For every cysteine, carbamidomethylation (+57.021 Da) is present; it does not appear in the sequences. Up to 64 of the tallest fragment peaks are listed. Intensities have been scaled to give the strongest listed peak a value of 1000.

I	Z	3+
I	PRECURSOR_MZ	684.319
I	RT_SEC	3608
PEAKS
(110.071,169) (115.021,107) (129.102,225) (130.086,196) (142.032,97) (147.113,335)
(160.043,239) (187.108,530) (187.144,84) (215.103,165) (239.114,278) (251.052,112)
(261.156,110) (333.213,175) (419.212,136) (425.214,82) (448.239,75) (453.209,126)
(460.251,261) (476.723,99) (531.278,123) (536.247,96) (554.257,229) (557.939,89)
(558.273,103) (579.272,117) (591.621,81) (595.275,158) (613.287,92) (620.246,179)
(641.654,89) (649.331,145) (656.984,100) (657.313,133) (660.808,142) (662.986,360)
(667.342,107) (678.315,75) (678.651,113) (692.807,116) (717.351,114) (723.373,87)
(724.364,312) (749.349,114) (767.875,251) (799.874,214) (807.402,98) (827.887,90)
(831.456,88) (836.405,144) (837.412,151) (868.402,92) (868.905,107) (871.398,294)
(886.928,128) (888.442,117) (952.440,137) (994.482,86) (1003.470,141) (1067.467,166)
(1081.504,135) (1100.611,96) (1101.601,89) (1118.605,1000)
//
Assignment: DVTHTLGM(ox)LDDNKM(ox)DSVK 99%
Modified residues: oxidation on M8 and oxidation on M14
Molecular formula: C83H139N23O33S2
Protein: Structural maintenance of chromosomes protein 4 (SMC4, Q12267)
Protein's organism: Saccharomyces cerevisiae
Neutral mass: 2049.935 Da
Residues whose order the peaks leave open: D1-V2, S16-V17
Marked peaks: {"147.11": "y1", "333.21": "y3", "448.24": "y4", "595.28": "y5", "723.37": "y6", "837.41": "y7", "419.21": "y7²⁺", "952.44": "y8", "476.72": "y8²⁺", "1067.47": "y9", "692.81": "y12²⁺", "749.35": "y13²⁺", "799.87": "y14²⁺", "868.40": "y15²⁺", "579.27": "y15³⁺", "215.10": "b2", "453.21": "b4", "554.26": "b5", "667.34": "b6", "724.36": "b7", "871.40": "b8", "129.10": "y1-H2O", "130.09": "y1-NH3", "531.28": "y5-CH4SO", "888.44": "y8-CH4SO", "1003.47": "y9-CH4SO", "660.81": "y12-CH4SO²⁺", "717.35": "y13-CH4SO²⁺", "767.88": "y14-CH4SO²⁺", "836.41": "y15-CH4SO²⁺", "536.25": "b5-H2O", "649.33": "b6-H2O", "807.40": "b8-CH4SO", "1081.50": "b10-H2O", "187.11": "a2", "425.21": "a4", "662.99": "p-CH4SO³⁺", "678.32": "p-H2O³⁺", "239.11": "internal TH", "110.07": "imm H", "678.65": "p-H2O³⁺+i", "868.91": "y15²⁺+i"}

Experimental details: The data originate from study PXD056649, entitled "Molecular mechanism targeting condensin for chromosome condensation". The sample material stems from Saccharomyces cerevisiae. Crosslinking mass spectrometry of recombinant budding yeast proteins to map how the shugoshin Sgo1 binds the condensin subunit Ycg1. Full-length Sgo1 with the condensin holo-complex, and an Sgo1 fragment (350-590) with a Ycg1-Brn1 subcomplex, were crosslinked with BS3 or EDC and the crosslinked bands were digested and analysed. Sample conditions: material: recombinant full-length Sgo1 with condensin holo-complex; treatment: BS3 crosslinking; extract: gel band, GluC then trypsin digest. Cleaved with trypsin. The instrument in this experiment was Orbitrap Fusion Lumos.